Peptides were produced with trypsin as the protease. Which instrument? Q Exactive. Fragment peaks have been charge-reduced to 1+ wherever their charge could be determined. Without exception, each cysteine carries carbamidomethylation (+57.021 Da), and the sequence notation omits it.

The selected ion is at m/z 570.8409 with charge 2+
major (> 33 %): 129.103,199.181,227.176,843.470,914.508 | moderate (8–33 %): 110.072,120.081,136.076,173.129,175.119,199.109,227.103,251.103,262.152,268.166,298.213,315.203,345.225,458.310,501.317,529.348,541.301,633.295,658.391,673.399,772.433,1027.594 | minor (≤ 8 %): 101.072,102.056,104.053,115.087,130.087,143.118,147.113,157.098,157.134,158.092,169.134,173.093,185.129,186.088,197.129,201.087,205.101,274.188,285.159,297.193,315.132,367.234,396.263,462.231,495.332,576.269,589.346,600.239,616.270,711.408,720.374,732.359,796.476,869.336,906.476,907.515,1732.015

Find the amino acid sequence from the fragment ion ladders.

In neutral form, the 2+ precursor at m/z 570.8409 has a mass of 1139.667 Da.

y ladder, starting at 19.018 for water plus a proton, read from the C-terminus:
y1 175.119: +156.101 = R
y2 274.188: +99.069 = V
y3 345.225: +71.037 = A
y4 458.310: +113.085 = L/I
y5 529.348: +71.038 = A
y6 658.391: +129.043 = E
y7 772.433: +114.042 = N
y8 843.470: +71.037 = A
y9 914.508: +71.038 = A
y10 1027.594: +113.086 = L/I
The whole peptide (MH+) lies 113.08 above the last y ion, matching L/I

b ions read from the N-terminal end; the starting point is a proton (1.007):
b2 227.176: +226.169 = possibly L/I + L/I
b3 298.213: +71.037 = A

The peptide ILAANEAIAVR is the match, with a theoretical mass of 1139.666 Da. Caveat: nothing in these steps tells L from I.

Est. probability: 99%
Identified fragments: 175.119 y1, 274.188 y2, 345.225 y3, 458.310 y4, 529.348 y5, 658.391 y6, 772.433 y7, 843.470 y8, 914.508 y9, 1027.594 y10, 227.176 b2, 298.213 b3, 158.092 y1-NH3, 199.181 a2, 157.134 internal-LA-CO, 173.093 internal-EA-CO, 185.129 internal-LA, 186.088 internal-AN, 201.087 internal-EA, 315.132 internal-ANE, 102.056 imm(E)